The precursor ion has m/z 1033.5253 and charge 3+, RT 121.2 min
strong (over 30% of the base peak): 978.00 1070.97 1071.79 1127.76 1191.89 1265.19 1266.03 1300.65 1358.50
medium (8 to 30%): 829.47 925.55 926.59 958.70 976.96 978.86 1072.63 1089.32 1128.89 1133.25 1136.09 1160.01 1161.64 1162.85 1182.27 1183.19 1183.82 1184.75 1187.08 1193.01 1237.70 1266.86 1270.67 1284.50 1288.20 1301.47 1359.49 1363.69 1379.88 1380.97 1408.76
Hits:
  LGNVDAFQLADGLQ(deam)YIFAHVGQLTGMYR: medium, 65%
  LGNVDAFQLADGLQYIFAHVGQ(deam)LTGMYR: very low, 15%
  anything else: very low, 20%
These differ only in where the modification sits.
Observed mass: 3097.554 Da
Marked peaks for the first candidate: y8 925.55 | y17^2+ 978.00 | y19^2+ 1070.97 | y20^2+ 1127.76 | y10 1161.64 | y21^2+ 1191.89 | y22^2+ 1265.19 | y23^2+ 1300.65 | y24^2+ 1358.50 | y12 1379.88 | y12 isotope 1380.97

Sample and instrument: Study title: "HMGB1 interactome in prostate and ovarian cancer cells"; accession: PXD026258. Sample source (organism): Homo sapiens. Sample conditions: material: cancer cells. The protein sample was treated with trypsin for digestion. Note that the data were acquired on LTQ Orbitrap Velos with CID fragmentation. The fragment scans are low resolution (about ±0.5 m/z).